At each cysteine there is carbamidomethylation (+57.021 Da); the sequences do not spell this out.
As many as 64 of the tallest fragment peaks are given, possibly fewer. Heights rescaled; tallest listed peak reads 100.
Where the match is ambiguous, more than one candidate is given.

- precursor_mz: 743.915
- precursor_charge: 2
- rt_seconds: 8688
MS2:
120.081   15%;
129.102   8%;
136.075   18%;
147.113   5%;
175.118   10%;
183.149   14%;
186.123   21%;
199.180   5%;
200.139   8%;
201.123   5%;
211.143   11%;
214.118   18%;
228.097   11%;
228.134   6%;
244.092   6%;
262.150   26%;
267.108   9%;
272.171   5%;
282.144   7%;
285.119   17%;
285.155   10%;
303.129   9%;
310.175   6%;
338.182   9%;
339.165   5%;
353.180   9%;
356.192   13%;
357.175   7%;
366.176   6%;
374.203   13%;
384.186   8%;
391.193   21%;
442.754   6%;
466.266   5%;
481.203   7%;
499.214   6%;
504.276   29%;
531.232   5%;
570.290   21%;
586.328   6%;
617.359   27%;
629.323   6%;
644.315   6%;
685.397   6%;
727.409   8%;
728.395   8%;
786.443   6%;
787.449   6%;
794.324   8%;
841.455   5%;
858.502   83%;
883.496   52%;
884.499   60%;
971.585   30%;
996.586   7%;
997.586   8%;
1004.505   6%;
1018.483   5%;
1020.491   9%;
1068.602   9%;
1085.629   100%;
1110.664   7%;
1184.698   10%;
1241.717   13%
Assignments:
175.118  y1
262.150  y2
391.193  y3
504.276  y4
617.359  y5
858.502  y7
971.585  y8
1085.629  y9
1184.698  y10
1241.717  y11
303.129  b4
629.323  b7
727.409  y6-H2O
728.395  y6-NH3
1068.602  y9-NH3
228.097  b3-H2O
285.119  b4-H2O
384.186  b5-H2O
499.214  b6-NH3
186.123  int. VN-CO
200.139  int. NL-CO
214.118  int. VN
228.134  int. NL
Interpretation: GSTGVNLLQLLESR
Estimated confidence: 99%
Mods: none
Formula: C63H111N19O22
Matched intensity: 53%
Backbone bonds with an ion: 10 of 13
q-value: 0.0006
Neutral mass: 1485.815 Da
Order not fixed by the main ion series: G1-T3, L8-Q9

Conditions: Metaproteogenomic study of filamentous chemosynthetic microbial biofilms at a shallow-water CO2/H2S gas vent, comparing a young biofilm (grown 4 days on glass slides) with an established filament community on rocks. One sample of each stage was analysed by label-free metaproteomics, with metagenomes used for protein identification. The proteins were cleaved with trypsin.